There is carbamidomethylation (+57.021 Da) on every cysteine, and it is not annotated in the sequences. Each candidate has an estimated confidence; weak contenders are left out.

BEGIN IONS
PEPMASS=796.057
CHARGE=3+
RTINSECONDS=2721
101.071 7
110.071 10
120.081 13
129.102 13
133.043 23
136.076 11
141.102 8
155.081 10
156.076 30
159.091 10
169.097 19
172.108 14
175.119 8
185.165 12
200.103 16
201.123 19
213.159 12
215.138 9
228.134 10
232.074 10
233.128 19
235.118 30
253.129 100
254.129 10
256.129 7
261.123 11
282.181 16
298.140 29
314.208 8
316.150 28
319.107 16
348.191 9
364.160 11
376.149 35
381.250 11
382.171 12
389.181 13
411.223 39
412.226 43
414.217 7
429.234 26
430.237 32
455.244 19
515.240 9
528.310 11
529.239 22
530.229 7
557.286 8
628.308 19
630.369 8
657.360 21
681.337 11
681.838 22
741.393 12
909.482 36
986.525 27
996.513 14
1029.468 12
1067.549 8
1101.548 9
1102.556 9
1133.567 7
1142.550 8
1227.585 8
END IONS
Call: QAESNKPYGAICASPALVFEPH
Est. probability: 99%
Modified residues: only the fixed ones
Molecular formula: C106H160N28O33S
Share of listed intensity explained: 48%
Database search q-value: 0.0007
Observed mass: 2385.149 Da
Residues whose order the peaks leave open: Q1-A2, E3-I11, P15-A16
Peaks accounted for: 156.076 y1 +H, 253.129 y2 +P, 382.171 y3 +E, 529.239 y4 +F, 628.308 y5 +V, 741.393 y6 +L, 909.482 y8 +PA, 455.244 y8^2, 996.513 y9 +S, 1067.549 y10 +A, 1227.585 y11 +C, 200.103 b2 +QA, 235.118 y2-18, 364.160 y3-18, 1029.468 b10-17, 1142.550 b11-17, 101.071 a1, 172.108 a2, 256.129 internal ASP, 282.181 internal PAL, 319.107 internal CAS, 381.250 internal PALV, 389.181 internal PYGA, 657.360 internal PALVFE, 110.071 imm(H), 120.081 imm(F), 133.043 imm(C(cam)), 136.076 imm(Y)

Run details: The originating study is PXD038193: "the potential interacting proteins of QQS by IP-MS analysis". In terms of species, the sample is from Arabidopsis thaliana. Recorded for this sample: material: anthers; time: flower stage 12-15; genotype: QQS overexpression (35S:QQS-Flag); extract: anti-FLAG immunoprecipitation. The digesting enzyme was trypsin. These are HCD spectra acquired on LTQ.